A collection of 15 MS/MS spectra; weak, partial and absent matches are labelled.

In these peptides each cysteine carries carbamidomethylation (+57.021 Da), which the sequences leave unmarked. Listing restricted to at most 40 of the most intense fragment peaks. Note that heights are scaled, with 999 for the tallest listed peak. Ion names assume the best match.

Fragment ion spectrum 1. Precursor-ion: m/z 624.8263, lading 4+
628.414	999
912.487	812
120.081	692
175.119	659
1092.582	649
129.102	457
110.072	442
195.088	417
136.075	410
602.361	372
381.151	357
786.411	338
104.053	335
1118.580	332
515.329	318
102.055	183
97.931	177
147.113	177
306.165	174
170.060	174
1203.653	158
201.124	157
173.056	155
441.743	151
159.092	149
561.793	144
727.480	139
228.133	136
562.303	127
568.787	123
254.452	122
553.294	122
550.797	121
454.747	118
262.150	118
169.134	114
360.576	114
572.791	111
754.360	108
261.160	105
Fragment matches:
- 175.12: y1 +R
- 515.33: y4 +NLL
- 628.41: y5 +L
- 727.48: y6 +V
- 195.09: b2 +GH
- 381.15: b4 +AD
- 228.13: internal-LN
- 104.05: immonium M
- 110.07: immonium H
- 120.08: immonium F
- 136.08: immonium Y
Suggested sequence: GHADPLNSAFHLTYNMVLNLLR
Reliability: good
Runners-up: none close
Formula: C112H174N32O31S; Matched intensity: 44%; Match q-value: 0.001; Protein: Exosome RNA helicase MTR4 (NEMVEDRAFT_v1g234599, A7RX65); Residues whose order the peaks leave open: G1-H2, A3-D4, P5-M16, N19-L21

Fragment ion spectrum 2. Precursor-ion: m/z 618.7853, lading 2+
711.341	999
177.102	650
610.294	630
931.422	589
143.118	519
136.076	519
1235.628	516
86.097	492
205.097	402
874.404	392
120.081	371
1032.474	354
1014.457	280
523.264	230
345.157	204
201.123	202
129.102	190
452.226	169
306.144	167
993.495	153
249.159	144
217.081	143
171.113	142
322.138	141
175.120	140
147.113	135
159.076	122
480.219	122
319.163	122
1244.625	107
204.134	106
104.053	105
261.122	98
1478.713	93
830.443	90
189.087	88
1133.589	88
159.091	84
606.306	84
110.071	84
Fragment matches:
- 175.12: y1 +R
- 452.23: y3 +YN
- 523.26: y4 +A
- 610.29: y5 +S
- 711.34: y6 +T
- 874.40: y7 +Y
- 931.42: y8 +G
- 1032.47: y9 +T
- 205.10: b2 +GF
- 306.14: b3 +T
- 1014.46: y9-H2O
- 345.16: b4-H2O
- 177.10: a2
- 159.08: internal-TG
- 189.09: internal-TS
- 322.14: internal-TGY
- 120.08: immonium F
- 136.08: immonium Y
Suggested sequence: GFTGYTSAYNR
Reliability: firm
Runners-up: none close
Formula: C55H77N15O18; Matched intensity: 63%; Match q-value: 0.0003; Protein: SGNH hydrolase-type esterase domain-containing protein (NEMVEDRAFT_v1g89791, A7RQB2); Residues whose order the peaks leave open: G1-F2, Y9-N10

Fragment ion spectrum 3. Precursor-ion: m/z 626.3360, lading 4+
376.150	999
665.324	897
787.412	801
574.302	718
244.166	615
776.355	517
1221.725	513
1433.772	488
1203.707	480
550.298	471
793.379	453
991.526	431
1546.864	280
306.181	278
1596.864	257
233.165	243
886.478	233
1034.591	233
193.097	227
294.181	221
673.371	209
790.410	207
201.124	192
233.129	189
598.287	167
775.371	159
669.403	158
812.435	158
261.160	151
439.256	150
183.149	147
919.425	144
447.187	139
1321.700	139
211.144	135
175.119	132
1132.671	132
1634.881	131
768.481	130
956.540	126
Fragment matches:
- 294.18: y2 +FK
- 550.30: y5 +GAQ
- 665.32: y6 +D
- 793.38: y7 +Q
- 1221.73: b11
- 1596.86: b14 +PYD
- 775.37: y7-H2O
- 776.36: y7-NH3
- 1034.59: b9-NH3
- 1132.67: b10-H2O
- 1203.71: b11-H2O
- 376.15: internal-PYD
- 439.26: internal-PIID
- 447.19: internal-APYD
Suggested sequence: QKDKLPIIDVAPYDLQDGAQFK
Reliability: good
Runners-up: none close
Formula: C114H180N28O35; Matched intensity: 45%; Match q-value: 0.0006; Protein: Fibrillar collagen NC1 domain-containing protein (NEMVEDRAFT_v1g80945, A7RG67); Residues whose order the peaks leave open: Q1-A11, P12-D14, G18-Q20, F21-K22

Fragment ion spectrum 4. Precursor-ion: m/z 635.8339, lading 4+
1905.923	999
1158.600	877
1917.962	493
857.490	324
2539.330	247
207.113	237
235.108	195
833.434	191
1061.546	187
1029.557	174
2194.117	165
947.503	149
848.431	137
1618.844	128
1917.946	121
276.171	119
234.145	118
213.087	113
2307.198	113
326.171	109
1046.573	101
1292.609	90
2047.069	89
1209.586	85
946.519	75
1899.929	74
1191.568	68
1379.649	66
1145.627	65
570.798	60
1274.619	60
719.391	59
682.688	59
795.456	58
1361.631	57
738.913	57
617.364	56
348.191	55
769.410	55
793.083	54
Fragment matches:
- 234.15: y2 +SK
- 719.39: y6
- 848.43: y7 +E
- 947.50: y8 +V
- 1046.57: y9 +V
- 1145.63: y10 +V
- 1618.84: y14
- 1917.96: y17 +PSD
- 682.69: y18 3+ +K
- 769.41: y20 3+ +IF
- 793.08: y21 3+ +A
- 235.11: b2 +YA
- 348.19: b3 +I
- 2307.20: b20
- 1029.56: y9-NH3
- 1899.93: y17-H2O
- 207.11: a2
Suggested sequence: YAIFKPSDDKTEVVVEEKVESK
Reliability: firm
Runners-up: none close
Formula: C114H182N26O39; Matched intensity: 35%; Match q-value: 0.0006; Protein: ADF-H domain-containing protein (NEMVEDRAFT_v1g204136, A7RYT0); Residues whose order the peaks leave open: P6-D8, D9-E12, E17-E20, S21-K22

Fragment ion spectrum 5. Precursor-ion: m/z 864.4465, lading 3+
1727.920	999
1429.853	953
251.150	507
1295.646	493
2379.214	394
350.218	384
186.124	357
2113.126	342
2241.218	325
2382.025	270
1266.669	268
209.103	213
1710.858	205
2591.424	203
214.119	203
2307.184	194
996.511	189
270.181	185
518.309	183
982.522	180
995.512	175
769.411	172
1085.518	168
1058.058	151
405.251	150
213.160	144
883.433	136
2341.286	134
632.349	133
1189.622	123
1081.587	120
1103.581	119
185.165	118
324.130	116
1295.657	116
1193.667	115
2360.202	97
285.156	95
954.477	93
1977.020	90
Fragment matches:
- 1977.02: y17
- 1103.58: y19 2+ +TQ
- 2307.18: y20 +T
- 1189.62: y21 2+ +A
- 214.12: b2 +NV
- 285.16: b3 +A
- 2360.20: y21-H2O
- 186.12: a2
Suggested sequence: NVATTQDYYFALAHTVKDHLVGK
Reliability: tentative
Runners-up: none close

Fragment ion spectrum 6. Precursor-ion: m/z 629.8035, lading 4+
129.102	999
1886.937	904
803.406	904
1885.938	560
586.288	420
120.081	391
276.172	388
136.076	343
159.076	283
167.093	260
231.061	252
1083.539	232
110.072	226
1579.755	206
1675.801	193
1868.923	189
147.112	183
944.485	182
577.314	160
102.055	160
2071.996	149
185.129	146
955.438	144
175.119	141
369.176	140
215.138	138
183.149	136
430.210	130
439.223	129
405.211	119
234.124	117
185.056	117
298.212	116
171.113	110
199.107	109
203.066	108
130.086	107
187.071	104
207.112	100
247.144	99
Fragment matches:
- 175.12: y1 +R
- 577.31: y5
- 803.41: y7 +PE
- 1675.80: y14
- 1885.94: y16 +PL
- 2072.00: y18 +GE
- 231.06: b2 +DD
- 1868.92: y16-NH3
- 203.07: a2
- 102.06: immonium E
- 1886.94: y16 iso1
Suggested sequence: DDITGEPLTQREDDKPETVMAR
Reliability: good
Runners-up: none close
Formula: C103H170N30O41S; Matched intensity: 38%; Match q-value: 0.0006; Protein: GTP:AMP phosphotransferase, mitochondrial (NEMVEDRAFT_v1g184404, A7S170); Residues whose order the peaks leave open: I3-T4, G5-E6, P7-L8, T9-K15, P16-E17, T18-A21

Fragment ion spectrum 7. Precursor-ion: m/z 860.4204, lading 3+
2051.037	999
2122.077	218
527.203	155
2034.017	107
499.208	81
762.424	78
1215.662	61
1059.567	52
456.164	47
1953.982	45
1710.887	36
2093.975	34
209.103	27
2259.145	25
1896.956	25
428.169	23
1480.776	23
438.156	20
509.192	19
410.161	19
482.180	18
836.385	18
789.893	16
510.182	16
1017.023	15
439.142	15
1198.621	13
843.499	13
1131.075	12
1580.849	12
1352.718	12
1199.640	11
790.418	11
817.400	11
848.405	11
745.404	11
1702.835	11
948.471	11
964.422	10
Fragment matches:
- 1131.08: y21 2+
- 456.16: b4
- 527.20: b5 +A
- 1199.64: y11-H2O
- 438.16: b4-H2O
- 509.19: b5-H2O
- 428.17: a4
- 499.21: a5
Suggested sequence: CGTHAPGWMVGAHPTLAQGM[+15.9949]VTRK
Reliability: speculative
Runners-up: CGTHAPGWM[+15.9949]VGAHPTLAQGMVTRK (speculative)
The doubt is over which residue is modified.

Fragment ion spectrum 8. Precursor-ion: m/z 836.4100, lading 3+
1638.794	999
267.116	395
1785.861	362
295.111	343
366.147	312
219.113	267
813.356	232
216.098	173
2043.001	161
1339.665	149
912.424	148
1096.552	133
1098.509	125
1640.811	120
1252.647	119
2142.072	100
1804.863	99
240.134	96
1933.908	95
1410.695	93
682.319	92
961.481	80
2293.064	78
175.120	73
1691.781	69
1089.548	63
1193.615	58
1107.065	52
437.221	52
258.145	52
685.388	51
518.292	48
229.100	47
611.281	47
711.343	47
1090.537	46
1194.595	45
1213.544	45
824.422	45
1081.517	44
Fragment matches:
- 518.29: y4
- 1096.55: y9
- 1339.67: y12 +SGV
- 1410.70: y13 +A
- 1638.79: y15 +PM
- 1785.86: y16 +F
- 2043.00: y19 +GSL
- 2142.07: y20 +V
- 1107.07: y21 2+ +A
- 295.11: b2 +YM
- 366.15: b3 +A
- 685.39: y6-NH3
- 267.12: a2
- 216.10: internal-ASG
- 229.10: internal-PM
- 240.13: internal-GSL-H2O
- 258.15: internal-GSL
Suggested sequence: YMAVGSLFPMASGVACYAIDQKK
Reliability: good
Runners-up: none close
Formula: C112H175N27O32S3; Matched intensity: 63%; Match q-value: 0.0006; Residues whose order the peaks leave open: Y1-M2, G5-L7, P9-M10, S12-V14, A15-I19, D20-K23

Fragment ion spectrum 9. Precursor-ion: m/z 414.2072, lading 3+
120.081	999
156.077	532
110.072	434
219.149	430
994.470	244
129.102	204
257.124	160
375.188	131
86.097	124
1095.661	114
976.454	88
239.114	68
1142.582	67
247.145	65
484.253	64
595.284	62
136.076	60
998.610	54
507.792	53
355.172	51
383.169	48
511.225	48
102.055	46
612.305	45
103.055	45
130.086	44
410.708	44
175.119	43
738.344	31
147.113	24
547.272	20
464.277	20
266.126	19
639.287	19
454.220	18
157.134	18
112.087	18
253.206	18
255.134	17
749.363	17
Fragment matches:
- 156.08: y1 +H
- 257.12: y2 +T
- 484.25: y5 +GAV
- 612.31: y6 +Q
- 749.36: y7 +H
- 375.19: y7 2+
- 410.71: y8 2+ +A
- 454.22: y9 2+ +S
- 994.47: y10 +S
- 547.27: y11 2+ +V
- 247.15: b2 +FV
- 239.11: y2-H2O
- 595.28: y6-NH3
- 976.45: y10-H2O
- 219.15: a2
- 266.13: internal-HQ
- 383.17: internal-SSAH
- 110.07: immonium H
- 120.08: immonium F
Suggested sequence: FVSSAHQGAVTH
Reliability: firm
Runners-up: none close
Formula: C54H81N17O17; Matched intensity: 76%; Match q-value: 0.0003; Protein: dihydroxy-acid dehydratase (NEMVEDRAFT_v1g239399, A7RMM9); Residues whose order the peaks leave open: G8-V10

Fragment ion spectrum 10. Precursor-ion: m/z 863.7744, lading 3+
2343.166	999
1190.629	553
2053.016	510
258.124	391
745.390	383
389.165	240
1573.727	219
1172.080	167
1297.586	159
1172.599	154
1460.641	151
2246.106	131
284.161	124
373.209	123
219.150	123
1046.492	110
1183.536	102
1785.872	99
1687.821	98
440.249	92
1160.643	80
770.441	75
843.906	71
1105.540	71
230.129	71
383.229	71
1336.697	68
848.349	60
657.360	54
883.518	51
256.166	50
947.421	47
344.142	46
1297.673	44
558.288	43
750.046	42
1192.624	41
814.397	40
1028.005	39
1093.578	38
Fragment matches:
- 373.21: y3 +PEK
- 558.29: y5 +AN
- 657.36: y6 +V
- 770.44: y7 +L
- 883.52: y8 +L
- 1160.64: y10 +NY
- 1297.67: y11 +H
- 2246.11: y19
- 2343.17: y20 +P
- 1172.08: y20 2+
- 219.15: a2
Suggested sequence: VFPPFEDFDVVHNYLLVANPEK
Reliability: good
Runners-up: none close
Formula: C124H177N27O34; Matched intensity: 31%; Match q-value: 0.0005; Protein: NadR/Ttd14 AAA domain-containing protein (NEMVEDRAFT_v1g194572, A7SXK8); Residues whose order the peaks leave open: V1-F2, P4-V11, N13-Y14, A18-N19, P20-K22

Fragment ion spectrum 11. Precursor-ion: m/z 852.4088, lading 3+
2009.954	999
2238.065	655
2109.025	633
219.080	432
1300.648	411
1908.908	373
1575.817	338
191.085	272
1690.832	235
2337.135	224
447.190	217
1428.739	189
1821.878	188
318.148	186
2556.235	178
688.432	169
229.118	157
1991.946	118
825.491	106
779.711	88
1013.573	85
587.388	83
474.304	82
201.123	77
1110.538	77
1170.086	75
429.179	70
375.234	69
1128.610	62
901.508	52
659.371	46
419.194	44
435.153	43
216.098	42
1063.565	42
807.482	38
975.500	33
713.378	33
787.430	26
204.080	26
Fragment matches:
- 375.23: y3 +SLR
- 474.30: y4 +V
- 587.39: y5 +I
- 688.43: y6 +T
- 825.49: y7 +H
- 1013.57: y9 +ST
- 1128.61: y10 +D
- 1300.65: y12 +GD
- 1428.74: y13 +K
- 1575.82: y14 +F
- 1690.83: y15 +D
- 1821.88: y16 +M
- 1908.91: y17 +S
- 2009.95: y18 +T
- 2109.03: y19 +V
- 2238.07: y20 +E
- 2337.14: y21 +V
- 779.71: y21 3+
- 219.08: b2 +SM
- 318.15: b3 +V
- 447.19: b4 +E
- 807.48: y7-H2O
- 1991.95: y18-H2O
- 1110.54: y20-H2O 2+
- 429.18: b4-H2O
- 191.09: a2
- 419.19: a4
- 201.12: internal-VT
- 229.12: internal-VE
- 435.15: internal-TSMD
Suggested sequence: SMVEVTSMDFKGDDSTHTIVSLR
Reliability: firm
Runners-up: none close
Formula: C107H175N29O39S2; Matched intensity: 92%; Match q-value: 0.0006; Protein: Nucleophosmin (NEMVEDRAFT_v1g241784, A7RZK8); Residues whose order the peaks leave open: S1-M2, G12-D13, S15-T16, S21-R23

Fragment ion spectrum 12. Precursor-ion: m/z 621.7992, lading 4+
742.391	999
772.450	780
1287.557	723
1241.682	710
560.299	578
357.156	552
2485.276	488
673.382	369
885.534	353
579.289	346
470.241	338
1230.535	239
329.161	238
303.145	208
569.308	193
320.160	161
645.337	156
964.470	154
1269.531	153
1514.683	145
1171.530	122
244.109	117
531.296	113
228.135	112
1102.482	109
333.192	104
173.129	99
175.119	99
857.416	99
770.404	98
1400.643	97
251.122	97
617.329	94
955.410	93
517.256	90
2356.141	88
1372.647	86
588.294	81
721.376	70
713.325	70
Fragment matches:
- 531.30: y5
- 645.34: y6 +N
- 742.39: y7 +P
- 857.42: y8 +D
- 955.41: b8
- 1102.48: b9 +F
- 1230.54: b10 +Q
- 1287.56: b11 +G
- 1400.64: b12 +I
- 1514.68: b13 +N
- 1372.65: a12
Suggested sequence: DGLHYHMTFQGINLDPNGPVMK
Reliability: good
Runners-up: none close
Formula: C110H166N30O32S2; Matched intensity: 29%; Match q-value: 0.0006; Protein: Uncharacterized protein (NEMVEDRAFT_v1g205348, A7S1H5); Residues whose order the peaks leave open: D1-T8, G18-K22

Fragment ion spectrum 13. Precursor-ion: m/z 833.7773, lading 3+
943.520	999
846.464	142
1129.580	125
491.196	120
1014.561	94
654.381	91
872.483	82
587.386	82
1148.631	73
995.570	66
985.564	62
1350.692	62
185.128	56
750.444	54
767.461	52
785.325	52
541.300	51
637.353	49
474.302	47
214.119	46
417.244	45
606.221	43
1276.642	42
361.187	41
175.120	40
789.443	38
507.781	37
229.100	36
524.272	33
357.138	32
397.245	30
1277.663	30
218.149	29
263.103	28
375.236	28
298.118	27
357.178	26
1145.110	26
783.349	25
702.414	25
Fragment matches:
- 175.12: y1 +R
- 375.24: y3 +TV
- 474.30: y4 +V
- 587.39: y5 +I
- 702.41: y6 +D
- 789.44: y7 +S
- 846.46: y8 +G
- 943.52: y9 +P
- 1014.56: y10 +A
- 507.78: y10 2+
- 1129.58: y11 +D
- 1276.64: y12 +F
- 185.13: b2 +AI
- 541.30: b5 +LEN
- 654.38: b6 +L
- 767.46: b7 +L
- 995.57: b9 +LD
- 524.27: b5-NH3
- 637.35: b6-NH3
- 750.44: b7-NH3
- 229.10: internal-PM
- 263.10: internal-FD
- 357.14: internal-PGSD
- 357.18: internal-LEN
- 491.20: internal-DPMF
Suggested sequence: AILENLLLDPMFDAPGSDIVTVR
Reliability: firm
Runners-up: none close
Formula: C112H183N27O35S; Matched intensity: 78%; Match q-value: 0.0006; Protein: ClpX-type ZB domain-containing protein (NEMVEDRAFT_v1g133, A7SV57); Residues whose order the peaks leave open: A1-I2, L3-N5, L8-D9, P10-M11, T21-V22

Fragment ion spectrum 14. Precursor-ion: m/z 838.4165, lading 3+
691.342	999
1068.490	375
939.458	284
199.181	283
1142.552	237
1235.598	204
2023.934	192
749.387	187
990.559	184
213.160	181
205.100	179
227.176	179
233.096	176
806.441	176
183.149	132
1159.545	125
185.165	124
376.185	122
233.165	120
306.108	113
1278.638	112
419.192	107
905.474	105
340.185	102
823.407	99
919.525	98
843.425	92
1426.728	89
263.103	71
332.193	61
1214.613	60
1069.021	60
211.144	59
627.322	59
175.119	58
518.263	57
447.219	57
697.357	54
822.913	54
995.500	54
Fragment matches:
- 332.19: y3 +QGK
- 447.22: y4 +D
- 691.34: y6 +PF
- 939.46: y8 +TF
- 1278.64: y11 +PLE
- 213.16: b2 +LV
- 1235.60: b11
- 185.17: a2
- 340.19: internal-PLE
Suggested sequence: LVLAEFDFEGNPLETFPFDQGK
Reliability: good
Runners-up: none close
Formula: C118H169N25O36; Matched intensity: 35%; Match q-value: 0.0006; Protein: Sulfide:quinone oxidoreductase, mitochondrial (NEMVEDRAFT_v1g157740, A7REX4); Residues whose order the peaks leave open: L1-V2, L3-N11, P12-E14, T15-F16, P17-F18, Q20-K22

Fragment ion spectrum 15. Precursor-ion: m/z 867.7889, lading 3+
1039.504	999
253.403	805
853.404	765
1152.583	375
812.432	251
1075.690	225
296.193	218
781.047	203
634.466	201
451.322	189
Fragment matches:
- 853.40: y7
- 1039.50: y9 +SV
- 1152.58: y10 +L
- 812.43: b7
Suggested sequence: WINALDVAPDAGLLLSVSEDTFVR
Reliability: tentative
Runners-up: none close

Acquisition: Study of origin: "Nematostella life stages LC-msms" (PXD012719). The sample derives from Nematostella vectensis. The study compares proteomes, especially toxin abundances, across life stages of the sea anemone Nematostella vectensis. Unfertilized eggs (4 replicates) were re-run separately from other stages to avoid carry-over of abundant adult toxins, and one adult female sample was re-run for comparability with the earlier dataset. The proteins were cleaved with trypsin. Instrument = Q Exactive. The software merged each recognised isotope cluster into one peak at charge 1.